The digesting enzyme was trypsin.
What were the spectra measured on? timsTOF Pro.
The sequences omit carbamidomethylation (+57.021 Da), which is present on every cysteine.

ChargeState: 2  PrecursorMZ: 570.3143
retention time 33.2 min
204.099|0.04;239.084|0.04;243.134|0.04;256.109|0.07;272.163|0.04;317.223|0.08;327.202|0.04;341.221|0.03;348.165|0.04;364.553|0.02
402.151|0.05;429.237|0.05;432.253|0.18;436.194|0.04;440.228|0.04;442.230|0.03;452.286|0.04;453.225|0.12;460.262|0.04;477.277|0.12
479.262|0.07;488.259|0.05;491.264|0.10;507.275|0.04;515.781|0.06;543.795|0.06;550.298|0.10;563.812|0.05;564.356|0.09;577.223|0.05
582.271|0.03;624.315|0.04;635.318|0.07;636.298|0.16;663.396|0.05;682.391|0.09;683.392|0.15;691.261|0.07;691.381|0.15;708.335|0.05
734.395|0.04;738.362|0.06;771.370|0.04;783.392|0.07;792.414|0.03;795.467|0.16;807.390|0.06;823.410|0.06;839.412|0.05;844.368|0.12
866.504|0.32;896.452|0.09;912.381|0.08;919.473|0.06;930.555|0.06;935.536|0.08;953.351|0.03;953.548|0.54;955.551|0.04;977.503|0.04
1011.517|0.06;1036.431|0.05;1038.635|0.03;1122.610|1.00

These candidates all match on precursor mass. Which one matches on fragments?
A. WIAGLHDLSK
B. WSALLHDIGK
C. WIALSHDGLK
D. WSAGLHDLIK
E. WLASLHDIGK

Option B: WSALLHDIGK. Matching b and y ions: 2 for A, 8 for B, 5 for C, 4 for D and 6 for E.

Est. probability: 0.99
Fragment matches: y3 (317.223), y4 (432.253), y6 (682.391), y7 (795.467), y8 (866.504), y9 (953.548), y9++ (477.277), b7 (823.410), y9-H2O (935.536), b2-H2O (256.109), b4-H2O (440.228), b9-H2O++ (488.259), int SAL (272.163), int LLHD (479.262)